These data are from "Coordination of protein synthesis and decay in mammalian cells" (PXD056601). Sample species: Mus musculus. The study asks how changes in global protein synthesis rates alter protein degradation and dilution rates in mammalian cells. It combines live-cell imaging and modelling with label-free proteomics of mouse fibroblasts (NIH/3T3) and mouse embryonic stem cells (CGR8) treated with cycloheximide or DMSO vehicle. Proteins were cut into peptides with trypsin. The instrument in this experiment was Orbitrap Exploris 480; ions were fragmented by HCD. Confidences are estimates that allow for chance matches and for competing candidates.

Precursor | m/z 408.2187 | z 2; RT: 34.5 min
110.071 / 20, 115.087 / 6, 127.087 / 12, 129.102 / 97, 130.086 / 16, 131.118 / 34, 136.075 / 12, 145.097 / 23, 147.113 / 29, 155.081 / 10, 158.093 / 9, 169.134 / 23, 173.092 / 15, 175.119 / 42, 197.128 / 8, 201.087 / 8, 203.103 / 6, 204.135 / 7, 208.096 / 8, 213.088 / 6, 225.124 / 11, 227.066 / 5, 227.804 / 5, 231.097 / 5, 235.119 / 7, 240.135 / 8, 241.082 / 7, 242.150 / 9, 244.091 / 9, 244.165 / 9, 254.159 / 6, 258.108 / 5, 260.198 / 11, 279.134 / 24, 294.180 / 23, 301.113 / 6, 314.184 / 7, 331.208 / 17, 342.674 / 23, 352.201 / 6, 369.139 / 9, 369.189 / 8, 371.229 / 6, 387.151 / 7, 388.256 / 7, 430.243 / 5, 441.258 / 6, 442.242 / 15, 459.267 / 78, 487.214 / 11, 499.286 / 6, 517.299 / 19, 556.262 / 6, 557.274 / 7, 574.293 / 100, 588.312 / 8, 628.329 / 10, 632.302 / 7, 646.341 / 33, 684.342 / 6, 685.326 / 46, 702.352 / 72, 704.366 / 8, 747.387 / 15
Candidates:
1. IQDQGVR | highly likely, 90%
Error: -8.4 ppm
Species: Mus musculus
Measured neutral mass: 814.423 Da
Residues whose order the peaks leave open: G5-V6
Ion assignments:
158.093 → y1-NH3
175.119 → y1
225.124 → b2-NH3
242.150 → b2
244.091 → internal QD
279.134 → y5-NH3^2
301.113 → internal DQG
314.184 → y3-NH3
331.208 → y3
342.674 → y6-H2O^2
441.258 → y4-H2O
442.242 → y4-NH3
459.267 → y4
574.293 → y5
684.342 → y6-H2O
685.326 → y6-NH3
702.352 → y6